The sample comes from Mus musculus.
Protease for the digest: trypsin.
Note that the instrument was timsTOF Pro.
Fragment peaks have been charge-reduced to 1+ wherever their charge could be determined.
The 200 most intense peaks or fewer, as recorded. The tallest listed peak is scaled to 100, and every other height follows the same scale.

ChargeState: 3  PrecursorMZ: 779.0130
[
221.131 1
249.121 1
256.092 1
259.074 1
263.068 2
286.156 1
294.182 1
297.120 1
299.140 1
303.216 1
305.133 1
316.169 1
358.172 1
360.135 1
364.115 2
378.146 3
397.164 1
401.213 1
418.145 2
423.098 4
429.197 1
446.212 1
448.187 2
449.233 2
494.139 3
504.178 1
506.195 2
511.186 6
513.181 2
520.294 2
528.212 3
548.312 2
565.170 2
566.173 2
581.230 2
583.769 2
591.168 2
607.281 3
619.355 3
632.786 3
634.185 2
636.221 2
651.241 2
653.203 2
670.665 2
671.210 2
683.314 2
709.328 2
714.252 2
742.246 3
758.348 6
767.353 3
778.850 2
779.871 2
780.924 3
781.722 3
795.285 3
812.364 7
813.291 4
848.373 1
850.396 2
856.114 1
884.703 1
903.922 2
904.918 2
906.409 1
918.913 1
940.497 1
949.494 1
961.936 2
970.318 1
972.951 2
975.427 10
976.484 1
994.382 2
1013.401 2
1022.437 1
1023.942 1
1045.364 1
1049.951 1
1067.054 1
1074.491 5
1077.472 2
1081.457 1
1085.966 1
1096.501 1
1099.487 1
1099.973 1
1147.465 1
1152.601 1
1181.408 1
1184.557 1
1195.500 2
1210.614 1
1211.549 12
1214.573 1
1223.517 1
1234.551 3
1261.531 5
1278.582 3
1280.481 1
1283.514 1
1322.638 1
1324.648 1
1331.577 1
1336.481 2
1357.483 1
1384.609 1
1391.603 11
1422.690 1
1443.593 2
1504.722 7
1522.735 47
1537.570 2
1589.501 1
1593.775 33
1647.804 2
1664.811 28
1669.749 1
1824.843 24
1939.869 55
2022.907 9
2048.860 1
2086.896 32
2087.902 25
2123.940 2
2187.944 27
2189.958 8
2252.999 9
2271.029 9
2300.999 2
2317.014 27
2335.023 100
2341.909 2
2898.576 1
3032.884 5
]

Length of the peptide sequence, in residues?
Its length is 19 residues.

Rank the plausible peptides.
1. FTM[Oxidation]DC[Carbamidomethyl]AAPTIHVYEQHENR - 99%

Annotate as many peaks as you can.
221.13 a2 | 249.12 b2 | 263.07 internal M[Oxidation]D | 364.12 internal TM[Oxidation]D | 378.15 b3-H2O | 423.10 internal M[Oxidation]DC[Carbamidomethyl] | 494.14 internal M[Oxidation]DC[Carbamidomethyl]A | 511.19 b4 | 653.20 b5-H2O | 671.21 b5 | 683.31 y5 | 714.25 a6 | 742.25 b6 | 795.29 b7-H2O | 812.36 y6 | 813.29 b7 | 903.92 y15-H2O++ | 961.94 y16-NH3++ | 975.43 y7 | 1023.94 b17++ | 1074.49 y8 | 1085.97 y18-NH3++ | 1211.55 y9 | 1261.53 b11 | 1324.65 y10 | 1504.72 y12-H2O | 1522.74 y12 | 1593.78 y13 | 1647.80 y14-NH3 | 1664.81 y14 | 1824.84 y15 | 1939.87 y16 | 2022.91 y17-CH4SO | 2086.90 y17 | 2087.90 y17 M+1 | 2123.94 y18-CH4SO | 2187.94 y18 | 2335.02 precursor

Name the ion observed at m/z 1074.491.
Identity of m/z 1074.491: y8 - the last 8 residues (VYEQHENR), charge 1+.

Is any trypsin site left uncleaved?
The peptide contains none.

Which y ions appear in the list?
y5, y6, y7, y8, y9, y10, y12, y13, y14, y15, y16, y17 and y18.